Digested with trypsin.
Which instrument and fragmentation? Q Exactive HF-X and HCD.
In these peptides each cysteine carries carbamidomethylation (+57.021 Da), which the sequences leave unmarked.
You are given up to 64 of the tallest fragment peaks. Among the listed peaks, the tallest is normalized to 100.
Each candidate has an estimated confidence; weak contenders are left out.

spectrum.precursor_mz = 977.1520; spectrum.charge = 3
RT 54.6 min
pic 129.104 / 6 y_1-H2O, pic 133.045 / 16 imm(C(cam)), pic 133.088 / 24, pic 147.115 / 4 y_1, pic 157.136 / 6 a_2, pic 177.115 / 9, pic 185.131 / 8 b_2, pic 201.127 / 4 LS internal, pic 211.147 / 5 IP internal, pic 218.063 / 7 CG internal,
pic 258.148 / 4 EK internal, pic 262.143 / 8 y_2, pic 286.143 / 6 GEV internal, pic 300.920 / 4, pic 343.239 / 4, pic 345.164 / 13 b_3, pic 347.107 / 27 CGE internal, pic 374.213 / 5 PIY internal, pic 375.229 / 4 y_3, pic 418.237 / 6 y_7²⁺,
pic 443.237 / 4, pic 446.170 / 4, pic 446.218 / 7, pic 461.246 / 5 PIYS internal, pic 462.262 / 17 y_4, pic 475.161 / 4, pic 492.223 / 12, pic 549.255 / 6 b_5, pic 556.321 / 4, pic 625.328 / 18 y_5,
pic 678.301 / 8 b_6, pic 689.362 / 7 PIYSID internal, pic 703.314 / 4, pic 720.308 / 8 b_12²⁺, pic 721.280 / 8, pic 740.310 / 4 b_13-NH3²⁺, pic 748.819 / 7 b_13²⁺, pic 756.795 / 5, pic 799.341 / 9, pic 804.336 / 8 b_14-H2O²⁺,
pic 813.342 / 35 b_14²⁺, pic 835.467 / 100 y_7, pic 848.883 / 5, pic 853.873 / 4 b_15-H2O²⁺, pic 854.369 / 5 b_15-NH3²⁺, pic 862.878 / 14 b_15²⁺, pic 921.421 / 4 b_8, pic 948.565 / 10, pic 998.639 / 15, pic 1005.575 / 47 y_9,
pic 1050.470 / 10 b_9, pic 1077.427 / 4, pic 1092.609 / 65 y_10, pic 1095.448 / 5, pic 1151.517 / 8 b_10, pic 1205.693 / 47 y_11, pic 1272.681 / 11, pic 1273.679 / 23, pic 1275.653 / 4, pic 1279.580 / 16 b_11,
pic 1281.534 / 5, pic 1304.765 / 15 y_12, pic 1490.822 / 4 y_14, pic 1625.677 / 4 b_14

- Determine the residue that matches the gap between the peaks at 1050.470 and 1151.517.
  It works out to 101.047, which fits threonine (T) (residue mass 101.048).

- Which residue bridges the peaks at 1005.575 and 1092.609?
  The interval measures 87.034 and matches serine (S), residue mass 87.032.

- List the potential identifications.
  IACGFEKDETQCGEVLSGIPIYSIDK
Probability: 99%
Runners-up: n/a